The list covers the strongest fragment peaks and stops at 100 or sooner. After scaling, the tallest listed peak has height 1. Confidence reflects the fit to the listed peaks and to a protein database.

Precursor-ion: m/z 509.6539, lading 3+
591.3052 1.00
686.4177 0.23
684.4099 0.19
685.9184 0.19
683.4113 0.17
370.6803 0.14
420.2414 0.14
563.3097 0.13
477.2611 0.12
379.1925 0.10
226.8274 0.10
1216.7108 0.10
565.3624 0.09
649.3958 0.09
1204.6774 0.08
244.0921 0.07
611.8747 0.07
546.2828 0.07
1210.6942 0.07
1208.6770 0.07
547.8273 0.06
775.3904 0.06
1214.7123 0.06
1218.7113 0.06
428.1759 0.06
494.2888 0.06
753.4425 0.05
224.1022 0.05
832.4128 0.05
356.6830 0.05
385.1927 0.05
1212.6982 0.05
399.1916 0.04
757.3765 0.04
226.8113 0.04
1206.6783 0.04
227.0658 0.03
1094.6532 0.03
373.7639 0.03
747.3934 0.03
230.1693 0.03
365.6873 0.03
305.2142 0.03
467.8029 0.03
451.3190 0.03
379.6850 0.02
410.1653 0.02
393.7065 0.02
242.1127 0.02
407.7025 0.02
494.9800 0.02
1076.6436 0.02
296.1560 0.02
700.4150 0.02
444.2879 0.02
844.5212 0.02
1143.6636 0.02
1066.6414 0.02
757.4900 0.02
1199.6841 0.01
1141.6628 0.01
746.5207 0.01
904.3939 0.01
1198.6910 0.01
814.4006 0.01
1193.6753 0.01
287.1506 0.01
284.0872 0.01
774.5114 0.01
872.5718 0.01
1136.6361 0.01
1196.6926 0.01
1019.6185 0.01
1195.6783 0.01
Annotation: {"y1": 451.3190, "y3": 565.3624, "y5": 753.4425, "y8": 1066.6414, "b4": 774.5114, "b7": 1019.6185, "b8": 1076.6436, "b4-NH3": 757.4900, "b5-NH3": 844.5212, "a4": 746.5207, "tag ion": 305.2142}
Peptide matches:
#1 (tmtpro)-RLTVSTGGK(tmtpro) (0.90)
Modifications: a TMTpro tag on the N-terminus and a TMTpro tag on K9
Calculated monoisotopic mass: 1525.9437 Da
Error: -2.5 ppm
Cleavages seen: 5 of 8
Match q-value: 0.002
Protein: Large ribosomal subunit protein bL34 (rpmH, A0A150WQE0)
Position in protein: 41-49
Order taken from the database: L2-V4, S5-T6

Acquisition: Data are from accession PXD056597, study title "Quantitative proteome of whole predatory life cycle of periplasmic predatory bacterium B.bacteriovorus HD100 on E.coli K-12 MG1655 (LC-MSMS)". The specimen is from Bdellovibrio bacteriovorus HD100. Cleaved with trypsin. Spectra were acquired on Orbitrap Fusion Lumos.